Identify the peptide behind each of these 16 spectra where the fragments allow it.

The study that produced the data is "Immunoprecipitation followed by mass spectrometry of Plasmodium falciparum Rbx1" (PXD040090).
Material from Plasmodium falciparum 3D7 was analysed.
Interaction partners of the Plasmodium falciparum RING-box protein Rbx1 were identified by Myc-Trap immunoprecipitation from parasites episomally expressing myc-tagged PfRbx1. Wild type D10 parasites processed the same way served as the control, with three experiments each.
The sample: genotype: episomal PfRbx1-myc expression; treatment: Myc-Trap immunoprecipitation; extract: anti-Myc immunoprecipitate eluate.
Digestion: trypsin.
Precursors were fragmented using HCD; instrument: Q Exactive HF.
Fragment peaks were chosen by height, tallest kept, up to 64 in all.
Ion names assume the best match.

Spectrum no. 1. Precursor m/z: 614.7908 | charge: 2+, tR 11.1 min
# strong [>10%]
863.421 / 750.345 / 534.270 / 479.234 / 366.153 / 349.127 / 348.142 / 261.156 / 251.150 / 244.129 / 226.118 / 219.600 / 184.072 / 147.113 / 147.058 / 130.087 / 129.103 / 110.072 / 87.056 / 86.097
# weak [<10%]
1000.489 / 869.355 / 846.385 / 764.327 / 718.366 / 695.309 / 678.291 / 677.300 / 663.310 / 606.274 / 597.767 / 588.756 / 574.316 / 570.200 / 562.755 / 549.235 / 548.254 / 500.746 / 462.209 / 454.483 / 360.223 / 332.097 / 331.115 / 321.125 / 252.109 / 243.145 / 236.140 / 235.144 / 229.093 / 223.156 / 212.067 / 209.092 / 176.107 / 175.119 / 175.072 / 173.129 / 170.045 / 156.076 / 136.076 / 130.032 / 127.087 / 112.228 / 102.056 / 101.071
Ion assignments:
86.097  imm(L/I)
87.056  a1
102.056  imm(E)
110.072  imm(H)
129.103  y1-18
130.087  y1-17
147.113  y1
212.067  b2-17
223.156  internal HL-28
229.093  b2
243.145  y2-18
244.129  y2-17
251.150  internal HL
252.109  internal NH
261.156  y2
348.142  b3-18
349.127  b3-17
360.223  y3
366.153  b3
462.209  b4-17
479.234  b4
500.746  y8^2+
534.270  y4
548.254  b5-18
549.235  b5-17
606.274  precursor-17^2+
663.310  y5
677.300  b6-18
678.291  b6-17
695.309  b6
750.345  y6
863.421  y7
869.355  b7
1000.489  y8
Best hit: NNHLSEC(pam)VNK - 90%
Theoretical neutral mass: 1227.5666 Da; Matched intensity: 66%; Cleavages seen: 8 of 9

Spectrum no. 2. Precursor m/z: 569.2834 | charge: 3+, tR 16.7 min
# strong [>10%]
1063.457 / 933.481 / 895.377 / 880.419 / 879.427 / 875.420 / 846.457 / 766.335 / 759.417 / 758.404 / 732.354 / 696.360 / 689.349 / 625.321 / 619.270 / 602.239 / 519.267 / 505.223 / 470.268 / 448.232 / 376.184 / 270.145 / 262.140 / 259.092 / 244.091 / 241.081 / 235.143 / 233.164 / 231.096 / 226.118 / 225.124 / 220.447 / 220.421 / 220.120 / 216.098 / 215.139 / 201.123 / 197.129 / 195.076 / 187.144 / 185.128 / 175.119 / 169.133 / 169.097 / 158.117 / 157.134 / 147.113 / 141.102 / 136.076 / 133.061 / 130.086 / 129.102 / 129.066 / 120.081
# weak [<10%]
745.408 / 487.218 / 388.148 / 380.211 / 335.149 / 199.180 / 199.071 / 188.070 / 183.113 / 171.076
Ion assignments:
129.102  y1-18
130.086  y1-17
147.113  y1
199.071  b2-17
216.098  b2
1063.457  y9
Best hit: TNVTLLDNDKNDTNK selected as M+1 - 45%; alternatively TNVTLLDNDKNDTN(deam)K - 15%
The extra dalton could be deamidation or an isotope peak.

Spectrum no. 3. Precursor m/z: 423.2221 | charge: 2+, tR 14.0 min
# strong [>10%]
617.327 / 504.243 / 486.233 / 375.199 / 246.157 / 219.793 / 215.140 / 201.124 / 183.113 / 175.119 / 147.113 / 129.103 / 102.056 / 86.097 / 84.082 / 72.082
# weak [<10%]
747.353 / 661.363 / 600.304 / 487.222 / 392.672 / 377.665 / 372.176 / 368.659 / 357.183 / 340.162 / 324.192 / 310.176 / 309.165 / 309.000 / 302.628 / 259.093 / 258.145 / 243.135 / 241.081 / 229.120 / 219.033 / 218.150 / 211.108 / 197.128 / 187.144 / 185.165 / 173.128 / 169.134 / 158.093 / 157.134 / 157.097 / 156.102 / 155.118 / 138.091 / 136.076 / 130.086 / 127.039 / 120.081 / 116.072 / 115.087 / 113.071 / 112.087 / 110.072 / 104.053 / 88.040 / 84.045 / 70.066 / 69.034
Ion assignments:
72.082  imm(V)
84.045  imm(E-18)
86.097  imm(L/I)
102.056  a1
112.087  imm(R-17)
158.093  y1-17
175.119  y1
201.124  a2
211.108  b2-18
215.140  internal LE-28
229.120  b2
241.081  internal EE-18
243.135  internal LE
246.157  y2
259.093  internal EE
309.165  y5^2+
324.192  b3-18
372.176  internal LEE
375.199  y3
486.233  y4-18
504.243  y4
600.304  y5-17
617.327  y5
Best hit: EVLEEAR - 99%
Theoretical neutral mass: 844.4290 Da; Matched intensity: 71%; Cleavages seen: 5 of 6

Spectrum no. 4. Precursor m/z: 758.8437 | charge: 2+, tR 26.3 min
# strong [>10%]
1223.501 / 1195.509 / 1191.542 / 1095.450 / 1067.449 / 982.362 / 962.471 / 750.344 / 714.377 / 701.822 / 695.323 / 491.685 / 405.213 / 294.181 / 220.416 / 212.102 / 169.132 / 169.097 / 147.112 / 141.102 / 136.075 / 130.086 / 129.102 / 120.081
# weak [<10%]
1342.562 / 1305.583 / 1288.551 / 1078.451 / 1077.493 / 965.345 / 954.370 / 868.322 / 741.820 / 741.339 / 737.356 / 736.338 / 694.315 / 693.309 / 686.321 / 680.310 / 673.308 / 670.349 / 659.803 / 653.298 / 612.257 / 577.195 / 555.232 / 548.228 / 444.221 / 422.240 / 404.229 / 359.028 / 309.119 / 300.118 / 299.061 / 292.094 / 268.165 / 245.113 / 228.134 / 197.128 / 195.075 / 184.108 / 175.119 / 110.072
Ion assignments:
120.081  imm(F)
129.102  y1-18
130.086  y1-17
147.112  y1
184.108  a2
195.075  b2-17
212.102  b2
228.134  internal NI
294.181  y2
309.119  b3-17
404.229  y3-18
405.213  y3-17
422.240  y3
577.195  b5
653.298  y11^2+
693.309  y12-17^2+
701.822  y12^2+
868.322  b8
954.370  a9
965.345  b9-17
982.362  b9
1067.449  a10
1077.493  y9
1095.450  b10
1191.542  y10
1195.509  a11
1223.501  b11
1288.551  y11-17
1305.583  y11
Best hit: NPNNDGSFNIQFK, carrying a sodium ion in place of a proton (+21.982 Da) at an undetermined site - 90%

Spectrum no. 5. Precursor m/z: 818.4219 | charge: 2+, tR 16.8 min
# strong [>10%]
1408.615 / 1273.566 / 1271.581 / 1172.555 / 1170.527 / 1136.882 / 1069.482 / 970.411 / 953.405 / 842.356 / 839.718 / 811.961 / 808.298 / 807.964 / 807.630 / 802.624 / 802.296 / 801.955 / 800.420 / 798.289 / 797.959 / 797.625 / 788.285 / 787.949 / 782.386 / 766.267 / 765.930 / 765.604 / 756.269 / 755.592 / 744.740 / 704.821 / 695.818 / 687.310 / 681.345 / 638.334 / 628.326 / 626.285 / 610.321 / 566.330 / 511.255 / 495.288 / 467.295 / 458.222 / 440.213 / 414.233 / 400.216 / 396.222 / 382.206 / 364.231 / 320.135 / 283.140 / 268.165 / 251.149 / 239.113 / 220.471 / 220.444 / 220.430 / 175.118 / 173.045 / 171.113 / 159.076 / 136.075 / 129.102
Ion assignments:
136.075  imm(Y)
175.118  y1
364.231  b3
566.330  b5
626.285  y5
695.818  y12-18^2+
704.821  y12^2+
842.356  y7
970.411  y8
1069.482  y9
1170.527  y10
1271.581  y11
Best hit: ILHTTVQTDYSSNR selected as M+1 - 90%
Theoretical neutral mass: 1633.8060 Da; Matched intensity: 29%; Cleavages seen: 8 of 13

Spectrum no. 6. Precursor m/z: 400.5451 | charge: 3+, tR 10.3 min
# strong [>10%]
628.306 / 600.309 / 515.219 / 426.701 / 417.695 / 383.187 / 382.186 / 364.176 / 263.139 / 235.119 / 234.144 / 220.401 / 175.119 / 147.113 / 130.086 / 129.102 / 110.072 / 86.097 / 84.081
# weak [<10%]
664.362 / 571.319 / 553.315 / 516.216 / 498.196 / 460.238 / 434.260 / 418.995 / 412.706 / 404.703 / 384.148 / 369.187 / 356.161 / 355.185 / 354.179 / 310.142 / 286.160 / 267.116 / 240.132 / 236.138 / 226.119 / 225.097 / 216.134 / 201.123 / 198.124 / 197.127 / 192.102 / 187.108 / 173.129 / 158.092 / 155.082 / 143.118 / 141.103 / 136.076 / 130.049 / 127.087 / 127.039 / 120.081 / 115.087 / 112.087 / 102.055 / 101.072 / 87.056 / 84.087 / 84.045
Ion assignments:
84.045  imm(E-18)
84.081  imm(K-17)
86.097  imm(L/I)
87.056  imm(N)
102.055  imm(E)
110.072  imm(H)
112.087  imm(R-17)
129.102  y1-18
130.086  y1-17
147.113  y1
173.129  internal SI-28
201.123  internal SI
216.134  y2-18
225.097  internal HS
234.144  y2
286.160  y5^2+
383.187  b6^2+
384.148  b3-17
417.695  b7-18^2+
426.701  b7^2+
434.260  y4
498.196  b4-17
515.219  b4
571.319  y5
600.309  a5
628.306  b5
Best hit: REDNIHSISK selected as M+1 - 99%
Theoretical neutral mass: 1197.6102 Da; Matched intensity: 64%; Cleavages seen: 6 of 9

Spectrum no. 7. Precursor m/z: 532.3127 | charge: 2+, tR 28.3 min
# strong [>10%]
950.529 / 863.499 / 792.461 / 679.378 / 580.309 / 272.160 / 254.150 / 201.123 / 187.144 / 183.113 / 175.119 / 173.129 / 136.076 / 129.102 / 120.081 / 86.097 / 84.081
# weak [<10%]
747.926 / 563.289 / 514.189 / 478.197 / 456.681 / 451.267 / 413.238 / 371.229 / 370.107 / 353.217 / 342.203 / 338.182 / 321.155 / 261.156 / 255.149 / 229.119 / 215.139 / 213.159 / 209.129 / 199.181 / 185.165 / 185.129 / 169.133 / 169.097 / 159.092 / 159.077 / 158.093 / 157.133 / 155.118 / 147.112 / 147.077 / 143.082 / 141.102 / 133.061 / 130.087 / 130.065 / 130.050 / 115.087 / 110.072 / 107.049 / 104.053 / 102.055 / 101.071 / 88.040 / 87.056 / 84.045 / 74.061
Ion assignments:
74.061  a1
84.045  imm(E-18)
86.097  imm(L/I)
102.055  imm(E)
136.076  imm(Y)
158.093  y1-17
175.119  y1
187.144  a2
215.139  b2
353.217  b3-18
371.229  b3
451.267  y3
580.309  y4
Best hit: TLK(fo)LEYLR - 45%; alternatively (fo)-TLKLEYLR - 10%
The site of the modification is ambiguous.

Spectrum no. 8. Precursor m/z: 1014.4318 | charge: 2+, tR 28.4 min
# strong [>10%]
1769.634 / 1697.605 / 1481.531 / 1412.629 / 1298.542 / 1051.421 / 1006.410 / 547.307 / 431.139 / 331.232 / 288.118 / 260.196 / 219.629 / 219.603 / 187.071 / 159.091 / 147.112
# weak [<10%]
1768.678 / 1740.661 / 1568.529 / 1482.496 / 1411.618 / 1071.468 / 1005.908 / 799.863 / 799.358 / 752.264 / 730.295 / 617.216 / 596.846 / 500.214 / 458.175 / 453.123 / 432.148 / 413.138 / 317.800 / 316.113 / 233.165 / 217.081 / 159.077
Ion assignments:
147.112  y1
159.077  a2
159.091  imm(W)
187.071  b2
217.081  internal SE
260.196  y2
288.118  a3
316.113  b3
331.232  y3
431.139  b4
547.307  y5
617.216  b5
730.295  b6
799.358  y14^2+
799.863  y14^2+ isotope
1005.908  precursor-17^2+
1006.410  precursor-17^2+ isotope
1298.542  y12
1411.618  y13
1481.531  b13
1697.605  b15
1740.661  a16
1768.678  b16
Best hit: DAEDWLNNNSNADSEALK with a sodium ion in place of a proton (+21.982 Da); the site is not settled - 90%

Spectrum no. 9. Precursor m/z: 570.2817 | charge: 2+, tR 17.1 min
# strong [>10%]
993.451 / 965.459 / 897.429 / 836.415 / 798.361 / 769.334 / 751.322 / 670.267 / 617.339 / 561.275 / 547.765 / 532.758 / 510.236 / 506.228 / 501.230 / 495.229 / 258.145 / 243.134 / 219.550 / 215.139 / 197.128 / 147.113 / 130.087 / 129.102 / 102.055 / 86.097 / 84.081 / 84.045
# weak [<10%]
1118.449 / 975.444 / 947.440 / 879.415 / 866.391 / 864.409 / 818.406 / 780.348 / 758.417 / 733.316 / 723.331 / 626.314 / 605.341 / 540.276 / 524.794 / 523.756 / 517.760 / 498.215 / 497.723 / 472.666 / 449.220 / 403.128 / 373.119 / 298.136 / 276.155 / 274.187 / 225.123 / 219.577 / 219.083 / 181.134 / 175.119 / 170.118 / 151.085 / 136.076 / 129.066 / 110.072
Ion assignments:
84.045  imm(E-18)
84.081  imm(K-17)
86.097  imm(L/I)
102.055  a1
129.102  y1-18
130.087  y1-17
147.113  y1
215.139  a2
225.123  b2-18
243.134  b2
258.145  y2-18
276.155  y2
449.220  y8^2+
561.275  precursor-18^2+
723.331  y6-18
733.316  b7-18
751.322  b7
780.348  y7-18
798.361  y7
836.415  a8
864.409  b8
879.415  y8-18
897.429  y8
965.459  a9
975.444  b9-18
993.451  b9
Best hit: EIVGDNTIEK and a sodium ion in place of a proton (+21.982 Da), position not fixed by the fragments - 90%

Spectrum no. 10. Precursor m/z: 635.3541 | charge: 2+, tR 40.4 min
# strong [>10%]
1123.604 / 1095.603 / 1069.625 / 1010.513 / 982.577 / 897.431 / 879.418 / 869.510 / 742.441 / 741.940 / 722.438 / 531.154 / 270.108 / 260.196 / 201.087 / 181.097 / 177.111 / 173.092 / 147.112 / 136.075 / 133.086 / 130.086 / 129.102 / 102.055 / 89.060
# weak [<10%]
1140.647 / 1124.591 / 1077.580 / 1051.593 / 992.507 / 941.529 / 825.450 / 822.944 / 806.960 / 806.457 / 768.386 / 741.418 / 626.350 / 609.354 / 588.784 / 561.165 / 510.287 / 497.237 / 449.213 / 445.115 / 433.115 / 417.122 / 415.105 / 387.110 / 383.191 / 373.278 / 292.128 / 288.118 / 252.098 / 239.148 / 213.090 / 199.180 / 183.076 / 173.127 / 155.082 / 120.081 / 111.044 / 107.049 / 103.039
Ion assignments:
102.055  a1
120.081  imm(F)
129.102  y1-18
130.086  y1-17
147.112  y1
173.092  a2
183.076  b2-18
201.087  b2
260.196  y2
270.108  b3-18
288.118  b3
373.278  y3
383.191  b4-18
497.237  internal FLVD(na)
510.287  y4
609.354  y5
626.350  precursor-18^2+
722.438  y6
869.510  y7
879.418  b8-18
897.431  b8
992.507  b9-18
1010.513  b9
1069.625  y9
1095.603  a10
1123.604  b10
1140.647  y10
Best hit: EASLFLVDLIK with a sodium ion in place of a proton (+21.982 Da) (unlocalised) - 90%

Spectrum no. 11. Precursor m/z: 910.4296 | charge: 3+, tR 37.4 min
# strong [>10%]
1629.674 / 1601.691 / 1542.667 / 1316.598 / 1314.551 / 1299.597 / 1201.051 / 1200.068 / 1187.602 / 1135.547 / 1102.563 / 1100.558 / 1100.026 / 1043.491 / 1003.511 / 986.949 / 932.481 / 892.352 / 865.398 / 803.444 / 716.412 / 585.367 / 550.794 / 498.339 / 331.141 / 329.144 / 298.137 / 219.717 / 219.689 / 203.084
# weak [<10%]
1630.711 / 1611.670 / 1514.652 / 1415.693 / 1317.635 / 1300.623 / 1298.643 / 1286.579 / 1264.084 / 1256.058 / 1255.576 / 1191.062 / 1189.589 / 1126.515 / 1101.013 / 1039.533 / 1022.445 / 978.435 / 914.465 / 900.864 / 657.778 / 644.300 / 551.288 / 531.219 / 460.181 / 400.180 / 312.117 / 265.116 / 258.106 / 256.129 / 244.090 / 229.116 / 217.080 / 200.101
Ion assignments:
200.101  internal AQ
203.084  b2
217.080  internal ES
229.116  internal VE
244.090  internal NE
256.129  internal SPA
258.106  internal QE
298.137  internal PAE
329.144  internal AQE
331.141  b3
400.180  internal AQEA
460.181  b4
498.339  y4
531.219  b5
550.794  y10^2+
585.367  y5
644.300  b6
716.412  y6
803.444  y7
865.398  y15^2+
914.465  y8-18
932.481  y8
978.435  y17-17^2+
986.949  y17^2+
1003.511  y9
1043.491  y18^2+
1100.026  y19^2+
1100.558  y10
1135.547  y20^2+
1187.602  y11
1191.062  y21-18^2+
1200.068  y21^2+
1255.576  y22-17^2+
1264.084  y22^2+
1298.643  y12-18
1299.597  y23^2+
1314.551  b11
1415.693  y13
1542.667  b13
1611.670  b14-18
1629.674  b14
Best hit: MAQEALLNEYEVESPAESMSPILR + a sodium ion in place of a proton (+21.982 Da) (site open) - 90%

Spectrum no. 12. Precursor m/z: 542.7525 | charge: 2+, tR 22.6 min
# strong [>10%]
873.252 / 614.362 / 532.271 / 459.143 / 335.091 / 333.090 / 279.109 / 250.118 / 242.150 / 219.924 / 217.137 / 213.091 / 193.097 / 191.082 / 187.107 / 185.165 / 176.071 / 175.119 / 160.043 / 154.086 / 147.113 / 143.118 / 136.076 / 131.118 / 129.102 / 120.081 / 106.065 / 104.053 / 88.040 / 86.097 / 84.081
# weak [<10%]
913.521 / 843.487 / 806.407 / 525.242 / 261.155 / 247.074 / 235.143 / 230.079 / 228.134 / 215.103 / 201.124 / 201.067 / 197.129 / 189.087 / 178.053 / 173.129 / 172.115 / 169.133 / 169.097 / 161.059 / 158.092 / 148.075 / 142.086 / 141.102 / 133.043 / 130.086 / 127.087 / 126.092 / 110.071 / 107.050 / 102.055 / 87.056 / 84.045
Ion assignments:
84.081  imm(K-17)
86.097  imm(L/I)
87.056  imm(N)
104.053  imm(M)
120.081  imm(F)
129.102  y1-18
130.086  y1-17
133.043  imm(C(cam))
147.113  y1
217.137  a2
261.155  y2
532.271  y5
Best hit: MLC(cam)FPSSNK selected as M+1 - 45%

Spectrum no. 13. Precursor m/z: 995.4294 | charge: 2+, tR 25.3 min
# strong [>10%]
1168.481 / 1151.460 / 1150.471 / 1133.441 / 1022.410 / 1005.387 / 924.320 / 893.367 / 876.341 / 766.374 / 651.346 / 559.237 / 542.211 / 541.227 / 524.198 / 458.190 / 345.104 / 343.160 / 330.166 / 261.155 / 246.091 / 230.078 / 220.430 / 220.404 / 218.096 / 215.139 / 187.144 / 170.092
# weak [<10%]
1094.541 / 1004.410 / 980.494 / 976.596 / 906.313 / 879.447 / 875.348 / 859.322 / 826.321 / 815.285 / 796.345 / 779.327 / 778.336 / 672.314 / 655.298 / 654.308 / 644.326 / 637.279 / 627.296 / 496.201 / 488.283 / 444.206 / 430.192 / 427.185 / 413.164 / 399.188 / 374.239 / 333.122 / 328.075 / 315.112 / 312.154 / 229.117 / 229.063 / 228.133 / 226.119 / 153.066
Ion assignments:
218.096  a2
229.063  b2-17
246.091  b2
261.155  y2
315.112  b3-18
333.122  b3
374.239  y3
488.283  y4
651.346  y5
766.374  y6
879.447  y7
980.494  y8
1094.541  y9
Best hit: NMSSNDDMNTIDYNLNK selected as M+1 - 85%
Theoretical neutral mass: 1987.8252 Da; Matched intensity: 16%; Cleavages seen: 10 of 16

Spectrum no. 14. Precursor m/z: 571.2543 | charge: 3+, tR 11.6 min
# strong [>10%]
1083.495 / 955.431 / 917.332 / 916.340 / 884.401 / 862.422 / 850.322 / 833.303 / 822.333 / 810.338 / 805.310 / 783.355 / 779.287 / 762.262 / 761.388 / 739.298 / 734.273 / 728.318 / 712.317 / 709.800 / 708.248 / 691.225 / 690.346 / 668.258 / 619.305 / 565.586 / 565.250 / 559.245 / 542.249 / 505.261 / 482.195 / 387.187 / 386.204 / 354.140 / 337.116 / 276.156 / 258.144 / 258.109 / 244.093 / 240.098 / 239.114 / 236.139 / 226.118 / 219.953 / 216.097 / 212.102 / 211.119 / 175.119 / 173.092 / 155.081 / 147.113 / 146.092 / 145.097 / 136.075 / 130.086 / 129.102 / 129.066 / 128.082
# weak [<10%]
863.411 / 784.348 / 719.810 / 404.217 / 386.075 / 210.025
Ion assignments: none
Best hit: none found

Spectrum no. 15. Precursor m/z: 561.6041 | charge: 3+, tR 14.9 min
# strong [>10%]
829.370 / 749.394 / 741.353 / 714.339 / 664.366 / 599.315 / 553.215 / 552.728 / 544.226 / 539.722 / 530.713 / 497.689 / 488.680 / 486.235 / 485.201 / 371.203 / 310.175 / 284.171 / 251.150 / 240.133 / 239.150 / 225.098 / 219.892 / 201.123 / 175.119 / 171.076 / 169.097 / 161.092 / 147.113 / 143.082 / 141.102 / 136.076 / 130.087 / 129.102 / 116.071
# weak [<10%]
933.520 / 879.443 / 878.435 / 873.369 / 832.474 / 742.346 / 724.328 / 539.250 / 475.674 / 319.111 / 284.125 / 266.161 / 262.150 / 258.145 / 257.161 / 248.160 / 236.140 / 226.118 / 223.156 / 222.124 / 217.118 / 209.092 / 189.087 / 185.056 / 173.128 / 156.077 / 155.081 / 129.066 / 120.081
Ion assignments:
120.081  b2-18^2+
129.102  y1-18
130.087  y1-17
147.113  y1
169.097  b3-17^2+
239.150  b2-18
240.133  b2-17
257.161  b2
266.161  y2-18
284.171  y2
371.203  y3
485.201  internal PANSN(deam)
486.235  y4
599.315  y5
714.339  y6
724.328  b7-17
741.353  b7
829.370  y7
Best hit: KQPANSN(deam)LDDIDSHK - 50%; alternatively KQPAN(deam)SNLDDIDSHK - 45%
The site of the modification is ambiguous.

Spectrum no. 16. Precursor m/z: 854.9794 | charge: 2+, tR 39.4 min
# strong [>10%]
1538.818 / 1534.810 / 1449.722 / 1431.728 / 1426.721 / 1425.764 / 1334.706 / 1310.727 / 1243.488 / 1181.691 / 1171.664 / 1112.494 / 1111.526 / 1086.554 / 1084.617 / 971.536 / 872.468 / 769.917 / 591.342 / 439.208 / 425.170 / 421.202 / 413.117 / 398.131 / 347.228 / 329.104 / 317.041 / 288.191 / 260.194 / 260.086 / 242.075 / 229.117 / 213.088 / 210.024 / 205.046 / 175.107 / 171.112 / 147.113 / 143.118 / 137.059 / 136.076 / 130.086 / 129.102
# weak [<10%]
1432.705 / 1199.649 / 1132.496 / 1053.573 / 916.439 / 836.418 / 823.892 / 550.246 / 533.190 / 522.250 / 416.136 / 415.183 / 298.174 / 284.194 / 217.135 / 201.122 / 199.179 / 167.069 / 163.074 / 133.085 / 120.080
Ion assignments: none
Best hit: unassigned